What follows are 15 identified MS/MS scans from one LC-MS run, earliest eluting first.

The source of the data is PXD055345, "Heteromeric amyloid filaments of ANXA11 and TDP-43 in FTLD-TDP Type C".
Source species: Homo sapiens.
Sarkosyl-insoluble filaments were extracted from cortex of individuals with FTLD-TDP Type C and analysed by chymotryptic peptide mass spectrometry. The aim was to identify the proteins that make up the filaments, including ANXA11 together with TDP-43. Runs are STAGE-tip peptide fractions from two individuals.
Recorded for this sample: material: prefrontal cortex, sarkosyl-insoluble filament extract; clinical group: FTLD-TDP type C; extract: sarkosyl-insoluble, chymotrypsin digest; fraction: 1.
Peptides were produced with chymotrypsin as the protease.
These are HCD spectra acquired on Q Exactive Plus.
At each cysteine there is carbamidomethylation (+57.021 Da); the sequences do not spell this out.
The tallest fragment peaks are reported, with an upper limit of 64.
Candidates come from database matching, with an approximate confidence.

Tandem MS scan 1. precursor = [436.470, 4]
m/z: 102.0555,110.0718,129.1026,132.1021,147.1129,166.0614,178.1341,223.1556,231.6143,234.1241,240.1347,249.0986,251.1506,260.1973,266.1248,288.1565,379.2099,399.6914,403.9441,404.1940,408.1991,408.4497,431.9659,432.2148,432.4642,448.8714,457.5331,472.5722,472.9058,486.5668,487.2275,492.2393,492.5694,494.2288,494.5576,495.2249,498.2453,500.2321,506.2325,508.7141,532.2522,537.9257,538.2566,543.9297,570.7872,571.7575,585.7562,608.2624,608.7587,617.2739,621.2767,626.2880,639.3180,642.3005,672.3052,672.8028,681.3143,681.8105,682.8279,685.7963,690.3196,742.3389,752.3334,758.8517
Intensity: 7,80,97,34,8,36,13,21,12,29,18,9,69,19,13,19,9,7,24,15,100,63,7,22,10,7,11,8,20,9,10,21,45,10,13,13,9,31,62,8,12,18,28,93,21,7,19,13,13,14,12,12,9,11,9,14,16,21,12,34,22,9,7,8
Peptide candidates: {"LHQSHEEREHAEKL": 0.99}
Bond coverage: 8 of 13 | Taxon: Homo sapiens | Precursor neutral mass: 1741.851 Da | Residues the ladder does not order: E6-H10, A11-E12
Annotation: {"102.0555": "imm. E", "110.0718": "imm. H", "132.1021": "y1", "223.1556": "a2", "251.1506": "b2", "260.1973": "y2", "379.2099": "b3", "408.1991": "y13^4+", "408.4497": "y13^4+ iso1", "431.9659": "precursor-H2O^4+", "432.2148": "precursor-NH3^4+", "432.4642": "precursor-NH3^4+ iso1", "495.2249": "b12^3+", "498.2453": "y12^3+", "537.9257": "b13^3+", "538.2566": "b13^3+ iso1", "543.9297": "y13^3+", "570.7872": "y9^2+", "639.3180": "y10^2+", "642.3005": "b10^2+", "682.8279": "y11^2+", "742.3389": "b12^2+"}

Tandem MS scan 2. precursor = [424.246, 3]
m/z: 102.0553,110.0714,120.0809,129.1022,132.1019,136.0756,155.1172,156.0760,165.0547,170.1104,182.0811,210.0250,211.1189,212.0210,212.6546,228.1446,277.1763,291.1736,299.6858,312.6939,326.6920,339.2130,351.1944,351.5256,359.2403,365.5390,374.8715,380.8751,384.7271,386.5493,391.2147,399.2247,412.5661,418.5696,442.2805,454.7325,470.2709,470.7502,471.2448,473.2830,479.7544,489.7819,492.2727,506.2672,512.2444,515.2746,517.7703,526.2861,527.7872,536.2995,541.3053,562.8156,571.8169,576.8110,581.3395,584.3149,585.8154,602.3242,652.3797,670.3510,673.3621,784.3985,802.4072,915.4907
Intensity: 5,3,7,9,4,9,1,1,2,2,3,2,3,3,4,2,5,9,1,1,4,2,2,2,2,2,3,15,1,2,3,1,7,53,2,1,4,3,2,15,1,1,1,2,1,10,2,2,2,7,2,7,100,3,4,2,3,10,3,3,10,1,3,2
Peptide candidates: {"KARIEAENRAL": 0.99}
Bond coverage: 9 of 10 | Taxon: Homo sapiens | Precursor neutral mass: 1269.716 Da | Residues the ladder does not order: R9-A10
Annotation: {"102.0553": "imm. E", "132.1019": "y1", "170.1104": "b3-NH3^2+", "228.1446": "internal AR", "291.1736": "b5-NH3^2+", "299.6858": "b5^2+", "326.6920": "b6-NH3^2+", "339.2130": "b3-NH3", "359.2403": "y3", "391.2147": "b7-NH3^2+", "418.5696": "precursor-NH3^3+", "470.2709": "internal ARIE", "473.2830": "y4", "526.2861": "b9-NH3^2+", "527.7872": "y9-NH3^2+", "536.2995": "y9^2+", "562.8156": "y10-H2O^2+", "571.8169": "y10^2+", "581.3395": "b5-NH3", "584.3149": "y5-H2O", "602.3242": "y5", "652.3797": "b6-NH3", "673.3621": "y6", "784.3985": "y7-H2O", "802.4072": "y7", "915.4907": "y8"}

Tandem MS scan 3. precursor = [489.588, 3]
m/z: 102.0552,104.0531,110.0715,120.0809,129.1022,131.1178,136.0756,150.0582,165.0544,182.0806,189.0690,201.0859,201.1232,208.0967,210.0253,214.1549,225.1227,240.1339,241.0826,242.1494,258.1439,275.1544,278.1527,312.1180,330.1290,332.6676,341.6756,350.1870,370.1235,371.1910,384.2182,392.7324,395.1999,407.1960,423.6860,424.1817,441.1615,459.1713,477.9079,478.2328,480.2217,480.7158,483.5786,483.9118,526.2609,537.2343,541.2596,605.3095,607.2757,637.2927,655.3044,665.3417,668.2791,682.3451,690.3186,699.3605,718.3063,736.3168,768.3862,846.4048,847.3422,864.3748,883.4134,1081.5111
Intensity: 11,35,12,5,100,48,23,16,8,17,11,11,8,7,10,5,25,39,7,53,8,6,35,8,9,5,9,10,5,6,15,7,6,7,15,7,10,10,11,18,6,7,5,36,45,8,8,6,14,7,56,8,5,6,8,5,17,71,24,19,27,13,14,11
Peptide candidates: {"KEKPTDLETRSY": 0.99}
Bond coverage: 8 of 11 | Taxon: Homo sapiens | Precursor neutral mass: 1465.742 Da | Residues the ladder does not order: K1-E2, T9-S11
Annotation: {"102.0552": "imm. E", "136.0756": "imm. Y", "182.0806": "y1", "240.1339": "b2-H2O", "242.1494": "b4^2+", "258.1439": "b2", "341.6756": "b6-NH3^2+", "350.1870": "b6^2+", "483.5786": "precursor-H2O^3+", "483.9118": "precursor-NH3^3+", "526.2609": "y4", "541.2596": "y9^2+", "605.3095": "y10^2+", "637.2927": "y5-H2O", "655.3044": "y5", "682.3451": "b6-NH3", "699.3605": "b6", "768.3862": "y6", "883.4134": "y7", "1081.5111": "y9"}

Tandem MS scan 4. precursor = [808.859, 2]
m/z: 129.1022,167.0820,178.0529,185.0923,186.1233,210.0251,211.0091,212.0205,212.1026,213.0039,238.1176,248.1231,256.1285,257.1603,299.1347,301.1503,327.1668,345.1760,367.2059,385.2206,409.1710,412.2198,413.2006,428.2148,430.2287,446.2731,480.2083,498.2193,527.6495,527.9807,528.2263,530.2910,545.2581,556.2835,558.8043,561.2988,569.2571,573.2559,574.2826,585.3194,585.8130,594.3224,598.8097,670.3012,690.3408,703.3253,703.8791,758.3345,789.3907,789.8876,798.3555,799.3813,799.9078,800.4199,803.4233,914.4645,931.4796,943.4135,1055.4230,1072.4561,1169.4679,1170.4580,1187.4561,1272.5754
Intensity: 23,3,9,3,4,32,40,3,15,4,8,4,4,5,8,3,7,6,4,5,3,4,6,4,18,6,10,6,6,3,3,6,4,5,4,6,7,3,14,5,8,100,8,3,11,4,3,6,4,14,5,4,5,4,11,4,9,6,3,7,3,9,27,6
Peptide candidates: {"QRGACGQGQEDPNSL": 0.90}
Bond coverage: 5 of 14 | Taxon: Homo sapiens | Precursor neutral mass: 1615.703 Da | Residues the ladder does not order: Q1-C5, G6-Q7, G8-Q9, P12-L15
Annotation: {"412.2198": "y4-H2O", "413.2006": "y4-NH3", "430.2287": "y4", "528.2263": "y5-NH3", "545.2581": "y5", "573.2559": "b5", "758.3345": "b7", "943.4135": "b9", "1055.4230": "b10-NH3", "1072.4561": "b10", "1169.4679": "b11-H2O", "1170.4580": "b11-NH3", "1187.4561": "y11-NH3"}

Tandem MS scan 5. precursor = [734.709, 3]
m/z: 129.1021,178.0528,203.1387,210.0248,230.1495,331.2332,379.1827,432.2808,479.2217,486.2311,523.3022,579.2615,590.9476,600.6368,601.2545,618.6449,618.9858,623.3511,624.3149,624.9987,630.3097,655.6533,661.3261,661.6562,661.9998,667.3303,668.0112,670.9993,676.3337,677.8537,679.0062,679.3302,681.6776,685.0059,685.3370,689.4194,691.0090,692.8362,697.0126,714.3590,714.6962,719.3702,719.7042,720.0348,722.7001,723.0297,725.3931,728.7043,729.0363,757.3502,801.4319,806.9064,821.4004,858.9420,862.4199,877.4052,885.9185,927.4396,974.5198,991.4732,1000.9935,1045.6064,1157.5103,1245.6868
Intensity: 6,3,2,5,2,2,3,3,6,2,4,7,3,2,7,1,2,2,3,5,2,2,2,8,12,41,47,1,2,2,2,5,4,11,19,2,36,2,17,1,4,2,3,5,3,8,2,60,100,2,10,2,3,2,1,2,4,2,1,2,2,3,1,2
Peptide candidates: {"AEERDRAEAEAREKETKAL": 0.99}
Bond coverage: 13 of 18 | Precursor neutral mass: 2201.105 Da | Residues the ladder does not order: A1-E2, A7-E8, A9-E10, A11-R12, A18-L19
Annotation: {"203.1387": "y2", "230.1495": "internal TK", "331.2332": "y3", "379.1827": "b6^2+", "432.2808": "y4", "479.2217": "b8^2+", "486.2311": "b4", "523.3022": "y9^2+", "579.2615": "b10^2+", "601.2545": "b5", "623.3511": "y11^2+", "624.9987": "y16^3+", "668.0112": "y17^3+", "689.4194": "y6", "692.8362": "b12^2+", "728.7043": "precursor-H2O^3+", "729.0363": "precursor-NH3^3+", "757.3502": "b6", "801.4319": "y14^2+", "821.4004": "b14^2+", "858.9420": "y15^2+", "877.4052": "b15-NH3^2+", "885.9185": "b15^2+", "927.4396": "b16-H2O^2+", "991.4732": "b17-H2O^2+", "1045.6064": "y9", "1157.5103": "b10", "1245.6868": "y11"}

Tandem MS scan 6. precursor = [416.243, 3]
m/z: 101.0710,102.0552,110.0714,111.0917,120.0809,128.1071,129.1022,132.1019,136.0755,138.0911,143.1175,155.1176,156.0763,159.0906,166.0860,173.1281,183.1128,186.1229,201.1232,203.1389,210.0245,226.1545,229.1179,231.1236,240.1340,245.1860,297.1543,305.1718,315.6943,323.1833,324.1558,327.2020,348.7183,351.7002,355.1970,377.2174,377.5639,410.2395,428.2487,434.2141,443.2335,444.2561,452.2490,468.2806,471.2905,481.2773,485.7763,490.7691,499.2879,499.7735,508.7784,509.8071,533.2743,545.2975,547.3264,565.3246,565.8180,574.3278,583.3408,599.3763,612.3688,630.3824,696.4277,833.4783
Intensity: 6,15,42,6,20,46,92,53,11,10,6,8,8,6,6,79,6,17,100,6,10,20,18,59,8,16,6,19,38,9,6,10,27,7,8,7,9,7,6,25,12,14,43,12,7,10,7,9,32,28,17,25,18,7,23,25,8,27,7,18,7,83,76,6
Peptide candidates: {"VEGKHPPEKLL": 0.99}
Bond coverage: 6 of 10 | Taxon: Homo sapiens | Precursor neutral mass: 1245.707 Da | Residues the ladder does not order: G3-H5, P7-K9
Annotation: {"102.0552": "imm. E", "110.0714": "imm. H", "132.1019": "y1", "201.1232": "a2", "229.1179": "b2", "245.1860": "y2", "323.1833": "internal GKH", "324.1558": "internal PPE", "348.7183": "y6^2+", "355.1970": "internal PEK", "410.2395": "precursor-H2O^3+", "452.2490": "internal PPEK", "468.2806": "internal PEKL", "509.8071": "y9^2+", "565.3246": "y10-H2O^2+", "565.8180": "y10-NH3^2+", "574.3278": "y10^2+", "599.3763": "y5", "696.4277": "y6"}

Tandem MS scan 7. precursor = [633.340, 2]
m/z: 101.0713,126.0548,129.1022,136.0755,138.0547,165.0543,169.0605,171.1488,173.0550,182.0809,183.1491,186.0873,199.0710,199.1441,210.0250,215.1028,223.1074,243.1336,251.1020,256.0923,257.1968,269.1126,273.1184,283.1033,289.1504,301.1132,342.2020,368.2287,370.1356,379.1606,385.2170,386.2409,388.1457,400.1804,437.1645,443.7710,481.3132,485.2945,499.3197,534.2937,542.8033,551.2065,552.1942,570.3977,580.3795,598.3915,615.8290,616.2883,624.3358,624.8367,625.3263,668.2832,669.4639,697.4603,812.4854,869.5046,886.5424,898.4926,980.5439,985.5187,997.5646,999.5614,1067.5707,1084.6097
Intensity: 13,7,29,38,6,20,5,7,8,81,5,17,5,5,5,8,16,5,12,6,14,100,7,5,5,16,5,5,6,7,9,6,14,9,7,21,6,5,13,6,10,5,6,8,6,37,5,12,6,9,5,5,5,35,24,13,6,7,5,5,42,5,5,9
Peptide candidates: {"KKEIVVDGQSY": 0.99}
Bond coverage: 9 of 10 | Precursor neutral mass: 1264.665 Da | Residues the ladder does not order: none
Annotation: {"101.0713": "imm. Q", "136.0755": "imm. Y", "171.1488": "internal VV-CO", "173.0550": "internal DG", "182.0809": "y1", "186.0873": "internal GQ", "199.1441": "internal VV", "215.1028": "internal VD", "243.1336": "internal EI", "251.1020": "y2-H2O", "257.1968": "b2", "269.1126": "y2", "273.1184": "internal GQS", "301.1132": "internal DGQ", "342.2020": "internal EIV", "368.2287": "b3-H2O", "379.1606": "y3-H2O", "386.2409": "b3", "388.1457": "internal DGQS", "400.1804": "internal VDGQ", "437.1645": "y4-NH3", "481.3132": "b4-H2O", "499.3197": "b4", "534.2937": "b10-NH3^2+", "542.8033": "b10^2+", "551.2065": "y5-H2O", "552.1942": "y5-NH3", "570.3977": "a5", "580.3795": "b5-H2O", "598.3915": "b5", "624.3358": "precursor-H2O^2+", "668.2832": "y6", "669.4639": "a6", "697.4603": "b6", "812.4854": "b7", "869.5046": "b8", "980.5439": "b9-NH3", "997.5646": "b9", "1067.5707": "b10-NH3"}

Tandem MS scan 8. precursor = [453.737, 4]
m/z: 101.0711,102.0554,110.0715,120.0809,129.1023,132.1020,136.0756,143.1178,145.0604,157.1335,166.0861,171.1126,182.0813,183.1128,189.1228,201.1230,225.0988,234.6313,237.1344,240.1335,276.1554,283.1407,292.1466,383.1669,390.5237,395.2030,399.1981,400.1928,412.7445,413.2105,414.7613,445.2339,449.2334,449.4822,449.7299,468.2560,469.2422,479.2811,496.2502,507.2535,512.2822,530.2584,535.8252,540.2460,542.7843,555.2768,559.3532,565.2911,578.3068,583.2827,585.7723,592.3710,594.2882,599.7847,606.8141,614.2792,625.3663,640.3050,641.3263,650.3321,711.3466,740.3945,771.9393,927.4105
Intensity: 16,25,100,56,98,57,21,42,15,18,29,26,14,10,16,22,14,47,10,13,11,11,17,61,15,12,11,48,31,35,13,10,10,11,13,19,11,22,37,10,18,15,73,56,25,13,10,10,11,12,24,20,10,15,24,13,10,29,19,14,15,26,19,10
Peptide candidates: {"QDRISGASEKDIVHSGL": 0.99}
Bond coverage: 12 of 16 | Taxon: Homo sapiens | Precursor neutral mass: 1810.919 Da | Residues the ladder does not order: Q1-R3, S8-K10
Annotation: {"101.0711": "a1", "102.0554": "imm. E", "110.0715": "imm. H", "132.1020": "y1", "145.0604": "internal SG", "171.1126": "y2-H2O", "183.1128": "internal IS-H2O", "189.1228": "y2", "201.1230": "internal IS", "225.0988": "internal HS", "237.1344": "internal VH", "276.1554": "y3", "292.1466": "b5-NH3^2+", "383.1669": "b3-NH3", "395.2030": "y4-H2O", "399.1981": "b8-H2O^2+", "400.1928": "b3", "413.2105": "y4", "449.2334": "precursor-H2O^4+", "449.4822": "precursor-NH3^4+", "449.7299": "precursor-NH3^4+ iso1", "496.2502": "b4-NH3", "512.2822": "y5", "542.7843": "y10^2+", "578.3068": "y11^2+", "583.2827": "b5-NH3", "585.7723": "b11-NH3^2+", "594.2882": "b11^2+", "606.8141": "y12^2+", "625.3663": "y6", "640.3050": "b6-NH3", "641.3263": "y13-H2O^2+", "650.3321": "y13^2+", "711.3466": "b7-NH3", "740.3945": "y7", "927.4105": "b9-NH3"}

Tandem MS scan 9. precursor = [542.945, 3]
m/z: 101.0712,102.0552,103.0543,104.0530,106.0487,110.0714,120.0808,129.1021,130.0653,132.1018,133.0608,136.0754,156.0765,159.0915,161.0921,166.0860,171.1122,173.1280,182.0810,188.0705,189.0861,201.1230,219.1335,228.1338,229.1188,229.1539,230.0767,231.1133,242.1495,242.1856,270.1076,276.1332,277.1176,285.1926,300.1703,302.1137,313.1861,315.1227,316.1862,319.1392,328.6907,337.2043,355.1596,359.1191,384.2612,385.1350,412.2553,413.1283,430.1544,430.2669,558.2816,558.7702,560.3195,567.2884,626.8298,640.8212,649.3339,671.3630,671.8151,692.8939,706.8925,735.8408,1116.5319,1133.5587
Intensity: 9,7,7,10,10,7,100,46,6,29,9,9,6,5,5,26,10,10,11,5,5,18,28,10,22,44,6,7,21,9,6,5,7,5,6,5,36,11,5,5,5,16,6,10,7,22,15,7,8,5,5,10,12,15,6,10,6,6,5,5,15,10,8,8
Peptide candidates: {"TSKLKTTDEEFQSL": 0.99}
Bond coverage: 7 of 13 | Taxon: Homo sapiens | Precursor neutral mass: 1625.813 Da | Residues the ladder does not order: T1-S2, K5-E10
Annotation: {"101.0712": "imm. Q", "102.0552": "imm. E", "120.0808": "imm. F", "132.1018": "y1", "159.0915": "b3^2+", "161.0921": "a2", "189.0861": "b2", "201.1230": "y2-H2O", "219.1335": "y2", "412.2553": "b4-H2O", "430.2669": "b4", "558.2816": "b10-H2O^2+", "558.7702": "b10-NH3^2+", "567.2884": "b10^2+", "640.8212": "b11^2+", "1116.5319": "b10-NH3", "1133.5587": "b10"}

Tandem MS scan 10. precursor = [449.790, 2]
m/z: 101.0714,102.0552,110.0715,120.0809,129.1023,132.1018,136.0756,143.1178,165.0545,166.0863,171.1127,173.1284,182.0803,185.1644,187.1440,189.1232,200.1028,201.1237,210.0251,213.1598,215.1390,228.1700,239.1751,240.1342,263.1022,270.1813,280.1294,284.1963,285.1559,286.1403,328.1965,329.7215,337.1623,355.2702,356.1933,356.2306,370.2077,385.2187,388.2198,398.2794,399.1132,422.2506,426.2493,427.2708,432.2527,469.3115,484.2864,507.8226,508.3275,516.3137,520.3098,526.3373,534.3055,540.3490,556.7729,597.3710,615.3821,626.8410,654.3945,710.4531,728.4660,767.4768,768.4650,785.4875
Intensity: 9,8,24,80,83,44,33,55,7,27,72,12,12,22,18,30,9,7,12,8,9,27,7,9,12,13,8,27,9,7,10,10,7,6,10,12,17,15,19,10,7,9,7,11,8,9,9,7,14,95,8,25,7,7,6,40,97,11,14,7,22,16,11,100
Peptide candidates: {"IGIVKQAGL": 0.99}
Bond coverage: 7 of 8 | Taxon: Homo sapiens | Precursor neutral mass: 897.565 Da | Residues the ladder does not order: Q6-A7
Annotation: {"101.0714": "imm. Q", "132.1018": "y1", "143.1178": "a2", "171.1127": "b2", "185.1644": "internal IV-CO", "189.1232": "y2", "200.1028": "internal QA", "213.1598": "internal IV", "228.1700": "internal VK", "270.1813": "internal GIV", "284.1963": "b3", "328.1965": "internal KQA", "356.2306": "internal VKQ", "370.2077": "y4-H2O", "385.2187": "internal KQAG", "388.2198": "y4", "469.3115": "internal IVKQ", "516.3137": "y5", "615.3821": "y6", "710.4531": "b7", "728.4660": "y7", "767.4768": "b8", "768.4650": "y8-NH3", "785.4875": "y8"}

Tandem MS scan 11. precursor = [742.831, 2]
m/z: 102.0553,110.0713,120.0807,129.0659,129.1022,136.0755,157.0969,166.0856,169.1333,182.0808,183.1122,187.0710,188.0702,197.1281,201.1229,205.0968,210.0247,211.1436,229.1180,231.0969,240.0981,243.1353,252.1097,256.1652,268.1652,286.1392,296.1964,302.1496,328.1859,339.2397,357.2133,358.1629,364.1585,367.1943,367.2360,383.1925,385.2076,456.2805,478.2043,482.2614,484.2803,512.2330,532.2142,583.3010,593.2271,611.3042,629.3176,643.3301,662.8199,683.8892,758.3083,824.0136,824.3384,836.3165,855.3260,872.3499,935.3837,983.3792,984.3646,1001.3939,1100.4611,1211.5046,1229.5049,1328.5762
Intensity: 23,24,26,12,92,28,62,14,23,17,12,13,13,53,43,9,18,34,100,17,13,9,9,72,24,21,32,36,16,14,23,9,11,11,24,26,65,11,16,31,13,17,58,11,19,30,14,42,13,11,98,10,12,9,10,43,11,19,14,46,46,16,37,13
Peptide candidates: {"GVVEVENPEHNDF": 0.90}
Bond coverage: 8 of 12 | Taxon: Homo sapiens | Precursor neutral mass: 1483.647 Da | Residues the ladder does not order: G1-V2, P8-E9, H10-D12
Annotation: {"102.0553": "imm. E", "110.0713": "imm. H", "120.0807": "imm. F", "129.1022": "a2", "157.0969": "b2", "166.0856": "y1", "201.1229": "internal VE-CO", "229.1180": "internal VE", "252.1097": "internal HN", "256.1652": "b3", "328.1859": "internal VVE", "357.2133": "a4", "358.1629": "internal EVE", "364.1585": "internal PEH", "367.1943": "b4-H2O", "385.2076": "b4", "456.2805": "a5", "478.2043": "internal NPEH", "484.2803": "b5", "532.2142": "y4", "593.2271": "internal PEHND", "758.3083": "y6", "855.3260": "y7-NH3", "872.3499": "y7", "983.3792": "y8-H2O", "984.3646": "y8-NH3", "1001.3939": "y8", "1100.4611": "y9", "1211.5046": "y10-H2O", "1229.5049": "y10", "1328.5762": "y11"}

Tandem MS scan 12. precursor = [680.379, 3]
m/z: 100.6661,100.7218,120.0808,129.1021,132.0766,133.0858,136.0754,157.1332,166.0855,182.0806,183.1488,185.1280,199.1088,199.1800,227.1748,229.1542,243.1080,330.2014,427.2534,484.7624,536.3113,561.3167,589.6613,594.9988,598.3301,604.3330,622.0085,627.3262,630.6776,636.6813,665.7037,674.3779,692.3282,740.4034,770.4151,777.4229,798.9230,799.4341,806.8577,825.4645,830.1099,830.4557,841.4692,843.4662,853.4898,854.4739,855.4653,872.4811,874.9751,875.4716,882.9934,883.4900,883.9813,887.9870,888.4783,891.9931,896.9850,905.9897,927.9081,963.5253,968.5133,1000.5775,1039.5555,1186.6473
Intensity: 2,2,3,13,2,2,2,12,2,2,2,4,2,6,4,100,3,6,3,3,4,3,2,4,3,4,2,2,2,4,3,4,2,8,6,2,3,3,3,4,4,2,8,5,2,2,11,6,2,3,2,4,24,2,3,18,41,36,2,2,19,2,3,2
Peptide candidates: {"LLDRGGQIDAKTRDGLTPL": 0.99}
Bond coverage: 11 of 18 | Taxon: Homo sapiens | Precursor neutral mass: 2038.115 Da | Residues the ladder does not order: D3-Q7, T12-D14, P18-L19
Annotation: {"199.1088": "internal TP", "199.1800": "a2", "227.1748": "b2", "229.1542": "y2", "243.1080": "internal GGQ", "330.2014": "y3", "484.7624": "b9^2+", "536.3113": "y10^2+", "674.3779": "precursor-H2O^3+", "740.4034": "b7", "770.4151": "b14^2+", "798.9230": "b15^2+", "853.4898": "b8", "854.4739": "y8-H2O", "855.4653": "b16^2+", "872.4811": "y8", "896.9850": "b17-H2O^2+", "905.9897": "b17^2+", "963.5253": "y18^2+", "968.5133": "b9", "1000.5775": "y9", "1039.5555": "b10", "1186.6473": "y11"}

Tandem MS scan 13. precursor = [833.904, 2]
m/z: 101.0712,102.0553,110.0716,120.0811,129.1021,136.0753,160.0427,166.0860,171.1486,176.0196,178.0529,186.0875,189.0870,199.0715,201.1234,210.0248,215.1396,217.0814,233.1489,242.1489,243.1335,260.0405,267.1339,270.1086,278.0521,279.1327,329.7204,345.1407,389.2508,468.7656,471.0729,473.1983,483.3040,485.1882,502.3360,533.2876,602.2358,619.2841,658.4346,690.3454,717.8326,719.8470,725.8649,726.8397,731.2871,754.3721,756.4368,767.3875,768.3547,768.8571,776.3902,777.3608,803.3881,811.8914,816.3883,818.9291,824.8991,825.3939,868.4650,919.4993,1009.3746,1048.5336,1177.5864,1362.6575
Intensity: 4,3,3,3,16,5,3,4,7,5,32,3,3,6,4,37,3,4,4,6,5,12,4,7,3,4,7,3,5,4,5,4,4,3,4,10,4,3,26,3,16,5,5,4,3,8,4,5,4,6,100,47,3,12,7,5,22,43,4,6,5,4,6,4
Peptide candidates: {"DTAGQEEYDRLRTL": 0.99}
Bond coverage: 12 of 13 | Taxon: Homo sapiens | Precursor neutral mass: 1665.793 Da | Residues the ladder does not order: Y8-D9
Annotation: {"101.0712": "imm. Q", "102.0553": "imm. E", "136.0753": "imm. Y", "186.0875": "internal GQ", "189.0870": "a2", "199.0715": "b2-H2O", "215.1396": "y2-H2O", "217.0814": "b2", "233.1489": "y2", "270.1086": "b3-H2O", "345.1407": "b4", "389.2508": "y3", "468.7656": "y7^2+", "473.1983": "b5", "502.3360": "y4", "533.2876": "y8^2+", "602.2358": "b6", "658.4346": "y5", "690.3454": "y11^2+", "717.8326": "b12^2+", "725.8649": "y12^2+", "731.2871": "b7", "756.4368": "y6-NH3", "767.3875": "y13-H2O^2+", "768.3547": "b13^2+", "768.8571": "b13^2+ iso1", "776.3902": "y13^2+", "824.8991": "precursor-H2O^2+", "825.3939": "precursor-NH3^2+", "919.4993": "y7-NH3", "1009.3746": "b9", "1048.5336": "y8-NH3", "1177.5864": "y9-NH3", "1362.6575": "y11-NH3"}

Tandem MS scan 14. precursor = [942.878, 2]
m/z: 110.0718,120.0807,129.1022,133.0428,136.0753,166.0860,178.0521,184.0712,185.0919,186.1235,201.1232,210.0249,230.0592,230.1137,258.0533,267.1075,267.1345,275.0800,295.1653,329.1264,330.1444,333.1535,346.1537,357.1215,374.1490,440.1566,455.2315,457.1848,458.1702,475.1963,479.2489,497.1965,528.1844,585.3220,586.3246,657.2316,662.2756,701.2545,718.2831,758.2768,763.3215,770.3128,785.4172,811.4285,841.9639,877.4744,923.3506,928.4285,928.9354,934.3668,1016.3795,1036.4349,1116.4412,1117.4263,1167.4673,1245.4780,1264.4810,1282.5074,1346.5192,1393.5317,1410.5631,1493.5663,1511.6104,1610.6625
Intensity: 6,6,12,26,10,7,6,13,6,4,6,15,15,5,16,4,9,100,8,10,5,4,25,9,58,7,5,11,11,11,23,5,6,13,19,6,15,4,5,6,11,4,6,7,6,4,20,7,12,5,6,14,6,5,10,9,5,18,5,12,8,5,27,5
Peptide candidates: {"CNVTQDMLCTHEETF": 0.99}
Bond coverage: 11 of 14 | Taxon: Homo sapiens | Precursor neutral mass: 1883.741 Da | Residues the ladder does not order: C1-N2, H11-E13
Annotation: {"110.0718": "imm. H", "120.0807": "imm. F", "133.0428": "a1", "166.0860": "y1", "201.1232": "internal VT", "230.1137": "internal TQ", "258.0533": "b2-NH3", "267.1075": "internal HE", "267.1345": "y2", "275.0800": "b2", "346.1537": "a3", "357.1215": "b3-NH3", "374.1490": "b3", "457.1848": "b4-H2O", "458.1702": "b4-NH3", "475.1963": "b4", "497.1965": "internal THEE", "528.1844": "internal CTHE", "662.2756": "y5", "701.2545": "b6-NH3", "718.2831": "b6", "763.3215": "y6", "923.3506": "y7", "934.3668": "precursor-NH3^2+", "1036.4349": "y8", "1167.4673": "y9", "1264.4810": "y10-H2O", "1282.5074": "y10", "1393.5317": "y11-NH3", "1410.5631": "y11", "1511.6104": "y12", "1610.6625": "y13"}

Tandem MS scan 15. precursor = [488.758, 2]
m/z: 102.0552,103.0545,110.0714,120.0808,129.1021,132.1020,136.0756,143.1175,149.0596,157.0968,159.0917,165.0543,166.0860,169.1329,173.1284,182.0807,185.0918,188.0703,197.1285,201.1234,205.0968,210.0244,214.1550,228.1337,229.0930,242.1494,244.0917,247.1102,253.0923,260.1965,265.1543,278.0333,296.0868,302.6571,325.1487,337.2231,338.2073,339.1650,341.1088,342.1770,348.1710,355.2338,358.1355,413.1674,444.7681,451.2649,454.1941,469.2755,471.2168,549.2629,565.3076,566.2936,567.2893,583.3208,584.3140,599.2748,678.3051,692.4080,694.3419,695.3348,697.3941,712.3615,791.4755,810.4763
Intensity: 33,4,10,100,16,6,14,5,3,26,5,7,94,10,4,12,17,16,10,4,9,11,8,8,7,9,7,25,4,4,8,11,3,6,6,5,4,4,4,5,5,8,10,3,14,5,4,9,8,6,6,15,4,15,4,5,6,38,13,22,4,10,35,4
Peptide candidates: {"QILNNEVF": 0.99}
Bond coverage: 6 of 7 | Taxon: Homo sapiens | Precursor neutral mass: 975.501 Da | Residues the ladder does not order: Q1-I2
Annotation: {"102.0552": "imm. E", "120.0808": "imm. F", "166.0860": "y1", "214.1550": "a2", "228.1337": "internal LN", "229.0930": "internal NN", "242.1494": "b2", "244.0917": "internal NE", "265.1543": "y2", "337.2231": "b3-H2O", "338.2073": "b3-NH3", "342.1770": "internal LNN", "355.2338": "b3", "358.1355": "internal NNE", "451.2649": "b4-H2O", "469.2755": "b4", "471.2168": "internal LNNE", "565.3076": "b5-H2O", "566.2936": "b5-NH3", "583.3208": "b5", "695.3348": "b6-NH3", "712.3615": "b6"}
Probable co-eluting peptide: SPVSRIGLF (2+), giving b2 185.0918, y6 692.4080, b7 697.3941, y7 791.4755, b8 810.4763